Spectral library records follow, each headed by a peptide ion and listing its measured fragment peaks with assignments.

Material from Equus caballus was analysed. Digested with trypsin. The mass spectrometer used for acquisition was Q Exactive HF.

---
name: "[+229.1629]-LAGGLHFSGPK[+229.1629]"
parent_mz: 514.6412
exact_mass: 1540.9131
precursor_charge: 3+
peak_list:
  - [110.072, 100, "Imm-H"]
  - [112.087, 1]
  - [120.081, 21, "Imm-F"]
  - [136.076, 8]
  - [146.060, 1]
  - [158.092, 3]
  - [173.149, 2]
  - [175.119, 10]
  - [175.156, 1]
  - [176.160, 3]
  - [188.160, 3]
  - [223.108, 2]
  - [229.167, 2]
  - [230.170, 38, "whole tag"]
  - [237.168, 2, "y_2^2"]
  - [248.181, 26]
  - [257.139, 3, "int(HF-28)"]
  - [273.212, 2]
  - [285.135, 3, "int(HF)"]
  - [301.207, 2]
  - [315.259, 5, "a_1"]
  - [318.234, 2]
  - [329.238, 3]
  - [331.218, 1]
  - [343.254, 10, "b_1"]
  - [375.745, 4]
  - [376.275, 13, "y_1"]
  - [389.742, 7, "b_6^2"]
  - [393.224, 2]
  - [402.255, 5]
  - [405.245, 2]
  - [414.291, 4, "b_2"]
  - [440.782, 2]
  - [441.268, 4]
  - [443.225, 2]
  - [449.279, 2]
  - [451.259, 1, "y_6^2"]
  - [456.338, 4]
  - [460.251, 2]
  - [471.313, 3, "b_3"]
  - [473.328, 12, "y_2"]
  - [490.323, 2]
  - [500.339, 2, "a_4"]
  - [527.331, 2]
  - [528.334, 30, "b_4"]
  - [530.350, 14, "y_3"]
  - [569.422, 3]
  - [592.328, 2]
  - [599.372, 2, "y_4-18"]
  - [613.423, 21, "a_5"]
  - [617.382, 24, "y_4"]
  - [634.339, 2]
  - [635.341, 3]
  - [640.415, 2]
  - [641.418, 44, "b_5"]
  - [750.481, 2, "a_6"]
  - [764.450, 13, "y_5"]
  - [778.478, 2, "b_6"]
  - [784.479, 2]
  - [869.508, 2]
  - [870.435, 2]
  - [870.509, 3]
  - [871.539, 2]
  - [872.517, 3]
ID confidence: high

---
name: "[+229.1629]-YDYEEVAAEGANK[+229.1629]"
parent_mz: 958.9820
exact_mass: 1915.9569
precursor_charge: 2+
peak_list:
  - [110.072, 3]
  - [136.076, 3, "Imm-Y"]
  - [158.136, 3]
  - [173.149, 6]
  - [175.119, 3]
  - [175.156, 3]
  - [176.159, 4]
  - [186.153, 4]
  - [188.160, 5]
  - [229.167, 3]
  - [230.170, 100, "whole tag"]
  - [248.181, 4]
  - [259.092, 2, "int(EE)"]
  - [313.243, 5]
  - [330.270, 3]
  - [365.238, 7, "a_1"]
  - [372.281, 2]
  - [376.275, 28, "y_1"]
  - [393.233, 15, "b_1"]
  - [410.259, 2]
  - [411.244, 2]
  - [436.275, 4]
  - [473.293, 3, "y_2-17"]
  - [490.318, 16, "y_2"]
  - [508.260, 55, "b_2"]
  - [537.183, 3, "int(DYEE)"]
  - [561.357, 8, "y_3"]
  - [618.377, 27, "y_4"]
  - [643.328, 3, "a_3"]
  - [671.324, 11, "b_3"]
  - [729.408, 2, "y_5-18"]
  - [732.365, 2]
  - [747.419, 15, "y_5"]
  - [771.464, 3]
  - [772.372, 8, "a_4"]
  - [800.366, 19, "b_4"]
  - [818.456, 19, "y_6"]
  - [889.494, 24, "y_7"]
  - [901.413, 10, "a_5"]
  - [927.539, 3]
  - [929.409, 41, "b_5"]
  - [949.980, 4, "p-18^2"]
  - [950.480, 5, "p-17^2"]
  - [988.561, 8, "y_8"]
  - [1000.480, 4, "a_6"]
  - [1028.477, 23, "b_6"]
  - [1099.514, 17, "b_7"]
  - [1099.594, 2, "y_9-18"]
  - [1117.607, 9, "y_9"]
  - [1170.551, 12, "b_8"]
  - [1246.647, 4, "y_10"]
  - [1299.593, 10, "b_9"]
  - [1356.613, 4, "b_10"]
  - [1409.715, 6, "y_11"]
  - [1427.652, 3, "b_11"]
  - [1524.736, 5, "y_12"]
  - [1541.692, 2, "b_12"]
  - [1542.692, 4]
  - [1687.801, 3]
  - [1688.810, 3]
  - [1741.821, 2]
  - [1744.823, 2]
  - [1758.839, 4]
  - [1759.836, 12]
ID confidence: high

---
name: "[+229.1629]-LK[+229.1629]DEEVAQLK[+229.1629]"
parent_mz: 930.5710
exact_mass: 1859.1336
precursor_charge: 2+
peak_list:
  - [120.081, 3]
  - [155.126, 4]
  - [156.123, 3]
  - [157.133, 6]
  - [159.133, 5]
  - [173.149, 5]
  - [175.119, 5]
  - [175.156, 6]
  - [188.159, 5]
  - [229.167, 4]
  - [230.170, 100, "whole tag"]
  - [248.180, 5]
  - [315.259, 8, "a_1"]
  - [343.254, 14, "b_1"]
  - [376.275, 52, "y_1"]
  - [396.714, 6]
  - [408.273, 3]
  - [472.296, 11]
  - [489.359, 22, "y_2"]
  - [505.318, 8]
  - [537.316, 3, "b_5^2"]
  - [576.355, 7]
  - [585.381, 8]
  - [617.419, 13, "y_3"]
  - [622.369, 4, "b_7^2"]
  - [656.418, 10]
  - [672.517, 5, "a_2"]
  - [686.396, 9, "b_8^2"]
  - [688.455, 16, "y_4"]
  - [689.441, 8]
  - [700.511, 10, "b_2"]
  - [742.940, 5, "b_9^2"]
  - [759.449, 5, "y_9^2"]
  - [759.950, 8, "y_9^2 13C"]
  - [785.460, 8]
  - [787.525, 7, "y_5"]
  - [803.469, 5]
  - [815.538, 30, "b_3"]
  - [843.499, 4]
  - [852.011, 5]
  - [852.513, 6]
  - [853.015, 8]
  - [913.555, 5]
  - [916.577, 6]
  - [921.565, 7, "p-18^2"]
  - [944.584, 5, "b_4"]
  - [1045.614, 16, "y_7"]
  - [1073.625, 13, "b_5"]
  - [1144.698, 6, "a_6"]
  - [1160.635, 10, "y_8"]
  - [1172.691, 14, "b_6"]
  - [1243.729, 12, "b_7"]
  - [1343.792, 5, "a_8"]
  - [1371.787, 20, "b_8"]
  - [1484.873, 10, "b_9"]
  - [1502.881, 5]
  - [1518.894, 4]
  - [1630.974, 8]
  - [1684.995, 4]
  - [1685.990, 6]
  - [1687.004, 7]
  - [1702.016, 14]
  - [1703.016, 44]
  - [1704.017, 55]
ID confidence: high

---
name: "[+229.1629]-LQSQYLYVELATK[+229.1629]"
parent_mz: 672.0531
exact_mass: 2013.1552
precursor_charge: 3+
peak_list:
  - [110.072, 6]
  - [119.049, 4]
  - [120.081, 4]
  - [136.076, 100, "Imm-Y"]
  - [175.119, 3]
  - [197.128, 2]
  - [198.087, 2]
  - [201.123, 4, "int(VE-28)"]
  - [215.139, 4, "int(EL-28)"]
  - [229.118, 9, "int(VE)"]
  - [230.170, 28, "whole tag"]
  - [235.144, 12, "int(YV-28)"]
  - [243.134, 2, "int(EL)"]
  - [248.180, 9]
  - [249.160, 4, "int(YL-28)"]
  - [263.139, 7, "int(YV)"]
  - [277.154, 4, "int(YL)"]
  - [279.184, 2]
  - [302.992, 2]
  - [329.238, 3]
  - [334.699, 5]
  - [343.254, 5, "b_1"]
  - [343.705, 5]
  - [355.678, 2]
  - [376.275, 33, "y_1"]
  - [392.181, 4, "int(YVE)"]
  - [411.240, 2]
  - [425.236, 15]
  - [433.297, 2]
  - [442.322, 2]
  - [459.312, 2, "y_2-18"]
  - [471.313, 12, "b_2"]
  - [476.320, 2]
  - [477.323, 48, "y_2"]
  - [481.779, 6]
  - [507.286, 2]
  - [516.369, 2]
  - [530.350, 7, "a_3"]
  - [547.358, 2]
  - [548.360, 46, "y_3"]
  - [558.344, 5, "b_3"]
  - [575.370, 3]
  - [615.350, 4]
  - [643.434, 3, "y_4-18"]
  - [658.408, 4, "a_4"]
  - [661.444, 21, "y_4"]
  - [668.393, 2, "b_4-18"]
  - [685.399, 3]
  - [686.403, 50, "b_4"]
  - [754.866, 2]
  - [772.476, 6, "y_5-18"]
  - [790.486, 17, "y_5"]
  - [821.471, 7, "a_5"]
  - [848.466, 3]
  - [849.466, 68, "b_5"]
  - [889.555, 7, "y_6"]
  - [934.555, 5, "a_6"]
  - [961.550, 2]
  - [962.550, 56, "b_6"]
  - [1052.618, 3, "y_7"]
  - [1097.616, 3, "a_7"]
  - [1125.614, 21, "b_7"]
  - [1224.681, 3, "b_8"]
  - [1353.726, 4, "b_9"]
ID confidence: high

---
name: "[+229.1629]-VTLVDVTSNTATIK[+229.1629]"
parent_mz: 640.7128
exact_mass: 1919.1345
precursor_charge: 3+
peak_list:
  - [110.071, 3]
  - [120.081, 4]
  - [136.076, 3]
  - [171.076, 6, "int(TS-18)"]
  - [173.092, 2, "int(TA)"]
  - [176.159, 2]
  - [183.113, 2, "int(VT-18)"]
  - [187.108, 7, "int(VD-28)"]
  - [187.144, 3]
  - [188.159, 3]
  - [189.087, 2, "int(TS)"]
  - [198.087, 5, "int(NT-18)"]
  - [201.123, 2, "int(VT)"]
  - [202.082, 4, "int(SN)"]
  - [215.102, 6, "int(VD)"]
  - [216.098, 6, "int(NT)"]
  - [230.170, 32, "whole tag"]
  - [242.113, 2]
  - [248.180, 5]
  - [268.092, 2]
  - [285.119, 6, "int(TSN-18)"]
  - [298.139, 5]
  - [301.243, 4, "a_1"]
  - [303.130, 5, "int(TSN)"]
  - [321.723, 3]
  - [329.238, 11, "b_1"]
  - [343.254, 2]
  - [352.252, 2]
  - [376.275, 61, "y_1"]
  - [379.236, 2]
  - [430.286, 13, "b_2"]
  - [466.247, 3]
  - [470.288, 4]
  - [479.294, 5]
  - [489.359, 30, "y_2"]
  - [499.343, 2]
  - [513.804, 2]
  - [515.374, 4, "a_3"]
  - [525.361, 2, "b_3-18"]
  - [528.333, 3]
  - [543.370, 31, "b_3"]
  - [590.407, 42, "y_3"]
  - [642.438, 24, "b_4"]
  - [661.444, 23, "y_4"]
  - [744.482, 2, "y_5-18"]
  - [756.463, 3]
  - [757.465, 100, "b_5"]
  - [762.492, 7, "y_5"]
  - [828.538, 2, "a_6"]
  - [837.536, 3]
  - [856.533, 21, "b_6"]
  - [858.527, 3, "y_6-18"]
  - [859.509, 2, "y_6-17"]
  - [876.533, 4, "y_6"]
  - [939.571, 4, "b_7-18"]
  - [945.557, 3, "y_7-18"]
  - [946.543, 2, "y_7-17"]
  - [957.581, 9, "b_7"]
  - [963.568, 3, "y_7"]
  - [1026.601, 3, "b_8-18"]
  - [1044.615, 2, "b_8"]
  - [1122.669, 5]
  - [1123.668, 8]
  - [1125.679, 5]
ID confidence: high